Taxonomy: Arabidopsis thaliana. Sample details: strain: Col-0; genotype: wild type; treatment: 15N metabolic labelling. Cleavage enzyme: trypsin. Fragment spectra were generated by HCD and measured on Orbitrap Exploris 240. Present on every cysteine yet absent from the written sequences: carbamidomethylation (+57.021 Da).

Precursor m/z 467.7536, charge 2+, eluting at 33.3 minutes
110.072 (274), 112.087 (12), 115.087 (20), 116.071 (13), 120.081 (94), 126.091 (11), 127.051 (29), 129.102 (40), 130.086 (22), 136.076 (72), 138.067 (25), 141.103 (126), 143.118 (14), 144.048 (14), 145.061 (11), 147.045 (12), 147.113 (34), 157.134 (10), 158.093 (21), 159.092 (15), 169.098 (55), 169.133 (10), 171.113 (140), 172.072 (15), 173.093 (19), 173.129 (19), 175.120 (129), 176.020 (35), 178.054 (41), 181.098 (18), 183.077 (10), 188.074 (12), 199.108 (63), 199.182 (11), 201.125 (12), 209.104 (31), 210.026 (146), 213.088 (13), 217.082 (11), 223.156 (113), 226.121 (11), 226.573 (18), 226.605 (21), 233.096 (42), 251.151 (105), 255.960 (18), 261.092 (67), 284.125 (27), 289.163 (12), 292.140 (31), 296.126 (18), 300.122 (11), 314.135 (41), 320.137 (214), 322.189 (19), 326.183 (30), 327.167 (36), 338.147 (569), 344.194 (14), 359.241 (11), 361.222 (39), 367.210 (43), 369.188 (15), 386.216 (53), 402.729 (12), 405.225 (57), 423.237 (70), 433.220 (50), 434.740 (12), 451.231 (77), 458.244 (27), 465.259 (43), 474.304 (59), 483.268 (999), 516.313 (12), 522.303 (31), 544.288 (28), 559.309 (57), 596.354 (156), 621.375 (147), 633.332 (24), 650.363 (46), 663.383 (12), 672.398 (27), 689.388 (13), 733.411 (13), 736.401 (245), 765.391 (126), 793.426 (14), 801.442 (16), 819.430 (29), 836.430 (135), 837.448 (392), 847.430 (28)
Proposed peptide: PTDFLSVR, probability 99%
Chemical formula: C42H67N11O13; Theoretical neutral mass: 933.4920 Da; Mass error: +0.7 ppm; Bonds covered: 6 of 7; Protein's organism: Arabidopsis thaliana; Precursor neutral mass: 933.493 Da; Stretches of unproven order: S6-V7
Assignments:
mz,ion
112.087,imm. R-17
120.081,imm. F
158.093,y1-17
171.113,a2
175.120,y1
181.098,b2-18
199.108,b2
296.126,b3-18
314.135,b3
344.194,y3-17
361.222,y3
474.304,y4
621.375,y5
736.401,y6
837.448,y7